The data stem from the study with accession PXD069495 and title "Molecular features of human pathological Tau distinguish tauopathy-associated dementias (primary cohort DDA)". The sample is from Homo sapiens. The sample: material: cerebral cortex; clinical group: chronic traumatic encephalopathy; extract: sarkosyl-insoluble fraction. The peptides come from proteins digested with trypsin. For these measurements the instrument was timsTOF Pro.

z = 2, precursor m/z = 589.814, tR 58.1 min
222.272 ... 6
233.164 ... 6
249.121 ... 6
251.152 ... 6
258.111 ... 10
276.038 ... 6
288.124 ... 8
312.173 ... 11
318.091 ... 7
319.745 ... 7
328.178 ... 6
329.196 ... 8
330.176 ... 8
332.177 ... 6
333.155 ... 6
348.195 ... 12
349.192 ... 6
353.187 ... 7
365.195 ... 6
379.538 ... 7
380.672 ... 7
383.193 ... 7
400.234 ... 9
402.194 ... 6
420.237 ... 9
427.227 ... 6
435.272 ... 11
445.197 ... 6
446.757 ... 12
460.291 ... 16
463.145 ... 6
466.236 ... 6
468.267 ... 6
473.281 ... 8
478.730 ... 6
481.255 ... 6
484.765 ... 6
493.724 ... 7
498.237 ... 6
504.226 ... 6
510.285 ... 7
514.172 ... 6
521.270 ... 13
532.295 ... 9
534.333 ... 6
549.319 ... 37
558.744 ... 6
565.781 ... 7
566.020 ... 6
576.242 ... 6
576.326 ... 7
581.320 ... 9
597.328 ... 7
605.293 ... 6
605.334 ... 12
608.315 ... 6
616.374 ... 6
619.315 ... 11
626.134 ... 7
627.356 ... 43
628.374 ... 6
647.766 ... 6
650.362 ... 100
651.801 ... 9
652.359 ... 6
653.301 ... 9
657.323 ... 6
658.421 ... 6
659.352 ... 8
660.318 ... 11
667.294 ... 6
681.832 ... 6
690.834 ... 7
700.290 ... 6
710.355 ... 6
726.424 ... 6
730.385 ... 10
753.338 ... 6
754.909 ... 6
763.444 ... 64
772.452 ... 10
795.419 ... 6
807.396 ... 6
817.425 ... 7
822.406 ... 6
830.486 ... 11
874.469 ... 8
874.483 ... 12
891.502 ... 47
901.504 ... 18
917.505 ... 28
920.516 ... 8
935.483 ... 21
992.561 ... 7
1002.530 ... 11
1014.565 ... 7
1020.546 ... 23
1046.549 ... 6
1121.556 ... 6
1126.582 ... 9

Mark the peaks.
y3 = 435.272, y4 = 549.319, y5 = 650.362, y6 = 763.444, y7 = 891.502, y8 = 1020.546, b3 = 288.124, y4-NH3 = 532.295, y7-NH3 = 874.483, y8-H2O = 1002.530

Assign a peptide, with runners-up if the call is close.
SAEQLTNFLR - very strong, 99%

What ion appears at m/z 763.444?
Peak at m/z 763.444, assigned y6: the last 6 residues (LTNFLR), charge 1+.

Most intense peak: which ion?
m/z: 650.362 | Ion: y5 | Description: the last 5 residues (TNFLR), charge 1+

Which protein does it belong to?
Protein furry homolog (FRY, Q5TBA9), residues 1822 to 1831.

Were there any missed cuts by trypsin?
It has none.